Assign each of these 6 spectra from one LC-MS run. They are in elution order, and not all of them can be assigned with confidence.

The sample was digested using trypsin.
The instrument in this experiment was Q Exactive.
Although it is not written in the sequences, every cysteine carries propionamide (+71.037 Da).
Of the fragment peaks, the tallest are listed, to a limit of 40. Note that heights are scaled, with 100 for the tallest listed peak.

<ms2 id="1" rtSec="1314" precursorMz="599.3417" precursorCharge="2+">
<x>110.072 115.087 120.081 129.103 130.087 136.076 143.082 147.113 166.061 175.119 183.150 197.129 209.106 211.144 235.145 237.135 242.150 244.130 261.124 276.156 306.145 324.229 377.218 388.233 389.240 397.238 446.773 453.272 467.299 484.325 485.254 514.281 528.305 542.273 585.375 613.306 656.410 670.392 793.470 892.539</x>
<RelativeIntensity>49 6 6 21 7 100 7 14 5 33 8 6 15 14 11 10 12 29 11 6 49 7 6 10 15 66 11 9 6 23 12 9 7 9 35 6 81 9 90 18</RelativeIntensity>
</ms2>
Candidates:
1. AAYVHATPVIR: almost certain
Ions assigned: Y immonium (136.076); y7+ (793.470); y6+ (656.410); y7++ (397.238); b3+ (306.145); H immonium (110.072); y5+ (585.375); y1+ (175.119); y4+ (484.325); y8+ (892.539); internal HA (209.106); y8++ (446.773); y7-H2O++ (388.233); internal VH (237.135); b5+ (542.273); a5+ (514.281); y9++ (528.305); b2+ (143.082); a2+ (115.087); internal PV (197.129); b6+ (613.306); y4-NH3+ (467.299)

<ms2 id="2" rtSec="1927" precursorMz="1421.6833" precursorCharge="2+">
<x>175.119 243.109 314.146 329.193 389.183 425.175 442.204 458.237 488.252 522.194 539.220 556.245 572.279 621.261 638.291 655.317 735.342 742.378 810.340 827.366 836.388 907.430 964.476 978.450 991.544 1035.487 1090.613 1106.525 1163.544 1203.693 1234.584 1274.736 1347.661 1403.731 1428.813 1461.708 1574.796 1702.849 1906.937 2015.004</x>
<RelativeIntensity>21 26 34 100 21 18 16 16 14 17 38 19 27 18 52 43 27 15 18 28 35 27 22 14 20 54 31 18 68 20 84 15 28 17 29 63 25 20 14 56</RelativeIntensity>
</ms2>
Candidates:
1. AGNAQNVGDPNTGAINIAGAGAATYNEPGR at M+1: almost certain
Ions assigned: y3+ (329.193); y13+ (1234.584); y12+ (1163.544); y15+ (1461.708); y21+ (2015.004); y10+ (1035.487); b7-NH3+ (638.291); b7+ (655.317); b6-NH3+ (539.220); y7+ (836.388); b4+ (314.146); y14+ (1347.661); b9+ (827.366); y8+ (907.430); y6+ (735.342); y5+ (572.279); b3+ (243.109); y16+ (1574.796); y1+ (175.119); y18+ (1702.849); b6+ (556.245); b5-NH3+ (425.175); b9-NH3+ (810.340); y11+ (1106.525); b5+ (442.204); y4+ (458.237)

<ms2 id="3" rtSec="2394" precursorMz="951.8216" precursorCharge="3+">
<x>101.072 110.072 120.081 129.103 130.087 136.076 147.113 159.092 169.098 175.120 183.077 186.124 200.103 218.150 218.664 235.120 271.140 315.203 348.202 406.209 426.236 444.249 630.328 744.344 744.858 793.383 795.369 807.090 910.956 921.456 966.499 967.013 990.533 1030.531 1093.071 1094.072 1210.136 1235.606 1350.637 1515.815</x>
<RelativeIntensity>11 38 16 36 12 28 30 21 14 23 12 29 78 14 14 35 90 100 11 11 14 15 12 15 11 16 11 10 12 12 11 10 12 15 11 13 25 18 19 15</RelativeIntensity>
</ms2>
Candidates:
1. AQAYPHLLVTTGLHDSQVQYWEPAK at M+1: almost certain
Ions assigned: y3+ (315.203); b3+ (271.140); b2+ (200.103); H immonium (110.072); y1-H2O+ (129.103); internal PH (235.120); y1+ (147.113); Y immonium (136.076); y21++ (1210.136); W immonium (159.092); y11+ (1350.637); y10+ (1235.606); y6+ (793.383); b19++ (1030.531); y4+ (444.249); y12++ (744.344); y4-H2O+ (426.236); y2+ (218.150); internal PA (169.098); y7+ (921.456); y1-NH3+ (130.087); y5+ (630.328); b2-NH3+ (183.077); internal PHL (348.202); y19++ (1093.071); Q immonium (101.072); b18++ (966.499)

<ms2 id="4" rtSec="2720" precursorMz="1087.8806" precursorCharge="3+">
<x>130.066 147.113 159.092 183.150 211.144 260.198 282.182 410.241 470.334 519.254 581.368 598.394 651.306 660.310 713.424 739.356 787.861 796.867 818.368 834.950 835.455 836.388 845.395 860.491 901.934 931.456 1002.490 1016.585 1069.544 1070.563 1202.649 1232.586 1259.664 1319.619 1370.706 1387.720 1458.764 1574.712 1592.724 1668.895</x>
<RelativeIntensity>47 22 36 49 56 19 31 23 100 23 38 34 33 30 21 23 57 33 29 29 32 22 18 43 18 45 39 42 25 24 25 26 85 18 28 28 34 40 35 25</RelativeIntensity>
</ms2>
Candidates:
1. AWNATHHIATESWSPLAQGGEGVFDQPLIK at M+1: almost certain
Ions assigned: y4+ (470.334); y12+ (1259.664); b14-H2O++ (787.861); internal PL (211.144); internal PL-CO (183.150); b8+ (931.456); y7+ (860.491); y9+ (1016.585); b14-H2O+ (1574.712); b9+ (1002.490); y5-NH3+ (581.368); W immonium (159.092); b14+ (1592.724); y5+ (598.394); y14+ (1458.764); b14++ (796.867); b12-H2O++ (651.306); y16++ M+1 (835.455); internal PLA (282.182); b12++ (660.310); b7+ (818.368); y16++ (834.950); y13-NH3+ (1370.706); y13+ (1387.720); b11+ (1232.586); y11+ (1202.649); y16+ (1668.895); internal PLAQ (410.241); y1+ (147.113); b15-H2O++ (836.388); y6+ (713.424); y2+ (260.198); b16++ (901.934); b12+ (1319.619); b15++ (845.395)

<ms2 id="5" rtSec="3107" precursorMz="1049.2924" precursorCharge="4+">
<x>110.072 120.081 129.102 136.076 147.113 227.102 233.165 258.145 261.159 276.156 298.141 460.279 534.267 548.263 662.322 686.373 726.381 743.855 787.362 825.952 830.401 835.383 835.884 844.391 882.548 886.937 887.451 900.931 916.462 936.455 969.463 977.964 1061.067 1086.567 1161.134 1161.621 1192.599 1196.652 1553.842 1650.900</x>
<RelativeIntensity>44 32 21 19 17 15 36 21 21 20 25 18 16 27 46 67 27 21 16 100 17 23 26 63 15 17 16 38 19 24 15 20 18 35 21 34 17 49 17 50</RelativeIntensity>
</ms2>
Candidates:
1. LFNNKPDEHLDYSNIATVVFSHPPIGTVGLTEPEAIEK at M+2: highly likely
Ions assigned: y16++ (825.952); y6+ (686.373); b14++ (844.391); y16+ (1650.900); y23++ (1196.652); b11++ (662.322); H immonium (110.072); b15++ (900.931); a2+ (233.165); y10+ (1086.567); F immonium (120.081); b9++ (548.263); b14-NH3++ (835.884); internal PEA (298.141); b16++ (936.455); b14-H2O++ (835.383); y22++ (1161.134); b12++ (743.855); y1-H2O+ (129.102); y2-H2O+ (258.145); b2+ (261.159); b17-H2O++ (977.964); y2+ (276.156); Y immonium (136.076); y8+ (916.462); y20++ (1061.067); y4+ (460.279); y1+ (147.113); y15+ (1553.842); y33+++ (1192.599); b13++ (787.362); internal EP (227.102)

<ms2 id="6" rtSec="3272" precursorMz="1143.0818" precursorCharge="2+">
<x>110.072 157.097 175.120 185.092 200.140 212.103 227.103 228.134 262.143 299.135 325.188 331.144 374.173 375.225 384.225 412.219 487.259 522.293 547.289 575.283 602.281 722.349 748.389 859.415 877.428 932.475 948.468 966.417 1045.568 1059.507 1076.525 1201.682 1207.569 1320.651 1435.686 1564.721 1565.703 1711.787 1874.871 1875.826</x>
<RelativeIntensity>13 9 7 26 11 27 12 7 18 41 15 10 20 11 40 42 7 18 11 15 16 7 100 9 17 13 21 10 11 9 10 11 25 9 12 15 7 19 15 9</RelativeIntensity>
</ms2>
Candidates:
1. EGITNKFSSSSTRASELNISR at M+1: less likely
2. MAQIMEILDHQGLWQLDSR at M+1: less likely
Ions assigned (top candidate): b8+ (877.428); y9+ (1045.568); b8-H2O+ (859.415); y1+ (175.120)